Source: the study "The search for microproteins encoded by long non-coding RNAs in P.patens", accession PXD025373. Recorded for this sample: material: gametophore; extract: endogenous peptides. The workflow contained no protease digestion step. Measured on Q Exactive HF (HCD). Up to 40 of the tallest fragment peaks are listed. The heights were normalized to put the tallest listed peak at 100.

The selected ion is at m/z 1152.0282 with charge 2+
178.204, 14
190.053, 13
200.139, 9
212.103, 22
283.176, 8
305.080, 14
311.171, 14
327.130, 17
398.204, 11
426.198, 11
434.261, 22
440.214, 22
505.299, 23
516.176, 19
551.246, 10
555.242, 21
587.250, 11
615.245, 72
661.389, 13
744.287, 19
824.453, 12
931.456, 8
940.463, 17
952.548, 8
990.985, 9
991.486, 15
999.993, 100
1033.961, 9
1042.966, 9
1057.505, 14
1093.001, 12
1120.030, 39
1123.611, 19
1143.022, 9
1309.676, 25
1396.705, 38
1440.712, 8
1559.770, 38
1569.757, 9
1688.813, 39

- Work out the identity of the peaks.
  m/z 434.261: y4
m/z 505.299: y5 +A
m/z 661.389: y7 +GV
m/z 824.453: y8 +Y
m/z 952.548: y9 +K
m/z 1123.611: y11 +GN
m/z 1309.676: y13 +GE
m/z 1396.705: y14 +S
m/z 1559.770: y15 +Y
m/z 1688.813: y16 +E
m/z 999.993: y19++ +PNV
m/z 1057.505: y20++ +D
m/z 190.053: b1 +(+42.01)-M(+15.99)
m/z 305.080: b2 +D
m/z 516.176: b4 +PN
m/z 615.245: b5 +V
m/z 744.287: b6 +E
m/z 1042.966: b19++
m/z 990.985: y19-H2O++
m/z 991.486: y19-NH3++
m/z 551.246: b5-CH4SO
m/z 1033.961: b19-H2O++
m/z 587.250: a5
m/z 1120.030: parent-CH4SO++
m/z 1143.022: parent-H2O++
m/z 200.139: internal AK
m/z 212.103: internal PN
m/z 311.171: internal PNV
m/z 327.130: internal DPN
m/z 426.198: internal DPNV
m/z 440.214: internal PNVE

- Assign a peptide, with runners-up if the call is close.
  (+42.01)-M(+15.99)DPNVEYSGEGNKYGVAKSVT (prob. 0.99)

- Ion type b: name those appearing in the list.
  b1, b2, b4, b5, b6 and b19.

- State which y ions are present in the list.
  y4, y5, y7, y8, y9, y11, y13, y14, y15, y16, y19 and y20.